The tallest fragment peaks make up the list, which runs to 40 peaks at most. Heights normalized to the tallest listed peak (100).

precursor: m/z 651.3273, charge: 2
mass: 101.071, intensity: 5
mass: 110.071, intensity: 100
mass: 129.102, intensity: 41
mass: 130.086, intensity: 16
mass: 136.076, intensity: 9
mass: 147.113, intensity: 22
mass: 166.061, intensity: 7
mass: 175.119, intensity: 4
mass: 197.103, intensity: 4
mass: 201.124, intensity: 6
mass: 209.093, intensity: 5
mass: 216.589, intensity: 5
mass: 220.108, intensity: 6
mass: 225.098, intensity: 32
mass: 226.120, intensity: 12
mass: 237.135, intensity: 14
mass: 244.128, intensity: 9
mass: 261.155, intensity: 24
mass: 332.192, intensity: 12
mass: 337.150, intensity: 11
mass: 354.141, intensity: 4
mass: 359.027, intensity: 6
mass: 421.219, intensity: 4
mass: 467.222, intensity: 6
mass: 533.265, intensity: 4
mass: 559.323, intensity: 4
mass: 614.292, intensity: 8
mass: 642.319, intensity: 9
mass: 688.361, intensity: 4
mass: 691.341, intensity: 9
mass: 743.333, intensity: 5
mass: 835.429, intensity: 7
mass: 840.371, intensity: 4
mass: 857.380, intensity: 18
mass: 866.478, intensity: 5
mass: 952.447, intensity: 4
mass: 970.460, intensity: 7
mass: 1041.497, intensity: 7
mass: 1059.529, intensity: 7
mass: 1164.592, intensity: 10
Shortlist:
  HST(fo)IFENLANK, 90%
Modifications: formylation on T3
Theoretical neutral mass: 1300.6412 Da
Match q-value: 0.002
Precursor neutral mass: 1300.640 Da
Order taken from the database: none
Fragment assignments:
147.113  y1
261.155  y2
332.192  y3
559.323  y5
688.361  y6
835.429  y7
1164.592  y10
225.098  b2
354.141  b3
467.222  b4
614.292  b5
743.333  b6
857.380  b7
970.460  b8
1041.497  b9
129.102  y1-H2O
130.086  y1-NH3
244.128  y2-NH3
952.447  b8-H2O
197.103  a2
642.319  precursor-H2O 2+
110.071  immonium H

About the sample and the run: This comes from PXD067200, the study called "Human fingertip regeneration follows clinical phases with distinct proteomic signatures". Species sampled: Homo sapiens. Wound fluid proteins separated by gel; gel regions excised, reduced, alkylated, in-gel trypsin digested; retention time peptide standards spiked; nano-LC with trap column, 90 min gradient; Q Exactive HF data-dependent acquisition, label-free. Experimental condition: material: wound fluid; clinical group: fingertip amputation wound; treatment: silicone finger cap. Digestion was done with trypsin. Measurements were performed with Q Exactive HF as the instrument.